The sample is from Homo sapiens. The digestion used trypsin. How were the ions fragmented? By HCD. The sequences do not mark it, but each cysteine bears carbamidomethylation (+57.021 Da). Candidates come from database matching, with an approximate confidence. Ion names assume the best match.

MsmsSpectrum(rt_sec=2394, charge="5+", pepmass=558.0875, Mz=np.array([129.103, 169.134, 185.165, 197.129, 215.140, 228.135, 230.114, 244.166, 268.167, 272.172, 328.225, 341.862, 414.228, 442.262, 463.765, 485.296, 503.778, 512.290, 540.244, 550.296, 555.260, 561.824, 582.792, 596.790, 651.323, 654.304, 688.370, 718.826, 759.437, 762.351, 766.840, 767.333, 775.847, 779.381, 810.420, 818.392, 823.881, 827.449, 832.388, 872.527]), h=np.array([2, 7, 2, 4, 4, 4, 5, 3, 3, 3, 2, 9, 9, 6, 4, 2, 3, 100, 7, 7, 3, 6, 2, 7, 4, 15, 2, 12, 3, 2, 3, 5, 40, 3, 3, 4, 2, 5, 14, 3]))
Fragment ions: 272.17 [y2 +PR], 485.30 [y4 +GR], 827.45 [y8], 414.23 [y8²⁺], 463.77 [y9²⁺ +V], 512.29 [y10²⁺ +P], 341.86 [y10³⁺], 561.82 [y11²⁺ +V], 651.32 [b5], 779.38 [b6 +Q], 540.24 [b9²⁺ +GEN], 596.79 [b10²⁺ +L], 654.30 [b11²⁺ +D], 718.83 [b12²⁺ +E], 775.85 [b13²⁺ +N], 832.39 [b14²⁺ +L], 555.26 [b14³⁺], 810.42 [y8-NH3], 503.78 [y10-NH3²⁺], 762.35 [b6-NH3], 818.39 [b7-H2O], 766.84 [b13-H2O²⁺], 767.33 [b13-NH3²⁺], 823.88 [b14-NH3²⁺], 169.13 [internal VP-CO], 197.13 [internal VP], 228.14 [internal NL], 268.17 [internal PVA]
Suggested sequence: VREEHQGENLDENLVPVAAAEGRPR selected as M+1
Confidence: 0.90
Elemental formula: C116H189N39O41; Monoisotopic mass: 2784.3903 Da; Cleavages seen: 13 of 24